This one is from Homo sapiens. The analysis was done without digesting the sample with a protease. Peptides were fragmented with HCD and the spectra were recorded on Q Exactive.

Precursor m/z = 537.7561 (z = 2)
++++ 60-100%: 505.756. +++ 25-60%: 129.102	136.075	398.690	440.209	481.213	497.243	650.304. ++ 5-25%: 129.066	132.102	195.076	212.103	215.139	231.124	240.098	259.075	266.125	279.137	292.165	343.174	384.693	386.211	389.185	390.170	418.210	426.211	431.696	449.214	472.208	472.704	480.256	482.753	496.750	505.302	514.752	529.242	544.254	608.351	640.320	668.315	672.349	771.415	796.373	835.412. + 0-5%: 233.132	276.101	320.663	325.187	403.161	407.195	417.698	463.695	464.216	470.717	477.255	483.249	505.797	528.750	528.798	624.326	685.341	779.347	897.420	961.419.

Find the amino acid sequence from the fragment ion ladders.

Since the precursor at m/z 537.7561 has charge 2+, its neutral mass is 1073.498 Da.

Here is the y series, read from the C-terminus and starting from water plus a proton (19.018):
y1 132.102: +113.084 = L/I
y2 279.137: +147.035 = M(+15.99)
y3 407.195: +128.058 = Q
y4 544.254: +137.059 = H
y5 672.349: +128.095 = K
y6 835.412: +163.063 = Y
Going from the last y ion to the whole peptide (MH+): 239.09 = a stretch of undetermined residues

b ladder as read from the N-terminus, with a proton (1.007) as the base:
b ion 240.098: +239.091 = a stretch of undetermined residues
b ion 403.161: +163.063 = Y
b ion 668.315: +265.154 = a gap (could be H + K, in either order)
b ion 796.373: +128.058 = Q
What is left from the last b ion to MH+ less water: 260.12 = a gap (could be L/I + M(+15.99), or P + Y, in either order)

These singly charged ions give only part of the sequence: {239.091}YKHQM[Oxidation]L. Each L may be isoleucine.

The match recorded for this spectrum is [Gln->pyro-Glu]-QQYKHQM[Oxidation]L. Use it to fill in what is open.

239.091: [Gln->pyro-Glu]-QQ, 239.091 by calculation
Peptide mass: 1073.496 Da (calculated).

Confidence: 99%
Marked peaks: y1 = 132.10 | immonium Y = 136.08 | a2 = 212.10 | y2-CH4SO = 215.14 | b2 = 240.10 | y2 = 279.14 | y6-CH4SO^2 = 386.21 | y3-H2O = 389.19 | y3-NH3 = 390.17 | b6^2 = 398.69 | b3 = 403.16 | y3 = 407.20 | y6^2 = 418.21 | b7-NH3^2 = 463.70 | b7^2 = 472.21 | y4-CH4SO = 480.26 | precursor-CH4SO^2 = 505.76 | precursor-H2O^2 = 528.75 | precursor-NH3^2 = 529.24 | y4 = 544.25 | y5-CH4SO = 608.35 | a5 = 640.32 | b5-H2O = 650.30 | b5 = 668.32 | y5 = 672.35 | y6-CH4SO = 771.42 | b6-NH3 = 779.35 | b6 = 796.37 | y6 = 835.41